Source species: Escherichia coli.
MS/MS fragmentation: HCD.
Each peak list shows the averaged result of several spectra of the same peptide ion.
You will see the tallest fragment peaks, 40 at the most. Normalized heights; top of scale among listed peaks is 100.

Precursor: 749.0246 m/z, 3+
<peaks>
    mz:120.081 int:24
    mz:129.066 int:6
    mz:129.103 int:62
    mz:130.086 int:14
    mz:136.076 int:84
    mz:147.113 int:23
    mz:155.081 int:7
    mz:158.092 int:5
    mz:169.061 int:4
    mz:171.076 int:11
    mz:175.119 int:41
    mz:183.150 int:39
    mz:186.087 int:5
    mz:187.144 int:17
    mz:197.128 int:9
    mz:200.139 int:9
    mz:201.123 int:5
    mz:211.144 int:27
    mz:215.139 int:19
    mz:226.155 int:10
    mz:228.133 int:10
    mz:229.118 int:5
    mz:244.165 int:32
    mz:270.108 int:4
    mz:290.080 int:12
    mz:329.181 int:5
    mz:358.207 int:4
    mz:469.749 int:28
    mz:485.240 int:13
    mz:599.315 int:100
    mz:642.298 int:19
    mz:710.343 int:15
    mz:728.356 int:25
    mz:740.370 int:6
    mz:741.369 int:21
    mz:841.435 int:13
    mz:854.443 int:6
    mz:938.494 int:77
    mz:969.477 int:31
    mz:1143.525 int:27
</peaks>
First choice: GQYGHVVIDM(co2)YPLEPGSNPK (0.99)
Modified residues: carboxylation on M10
Molecular formula: C100H149N25O32S
From protein: Elongation factor G (fusA, P0A6M8)
Taxon: Escherichia coli
Order not fixed by the main ion series: G1-Q2, Y3-V6, M10-Y11, P15-S17
Annotation:
| m/z | ion |
|---|---|
| 147.113 | y(1) |
| 244.165 | y(2) |
| 358.207 | y(3) |
| 599.315 | y(6) |
| 728.356 | y(7) |
| 841.435 | y(8) |
| 938.494 | y(9) |
| 469.749 | y(9) 2+ |
| 186.087 | b(2) |
| 642.298 | b(6) |
| 741.369 | b(7) |
| 854.443 | b(8) |
| 969.477 | b(9) |
| 485.240 | b(9) 2+ |
| 129.103 | y(1)-H2O |
| 130.086 | y(1)-NH3 |
| 226.155 | y(2)-H2O |
| 710.343 | y(7)-H2O |
| 169.061 | b(2)-NH3 |
| 158.092 | a(2) |
| 155.081 | int PG |
| 183.150 | int PL-CO |
| 201.123 | int ID-CO |
| 211.144 | int PL |
| 229.118 | int ID |
| 136.076 | immonium Y |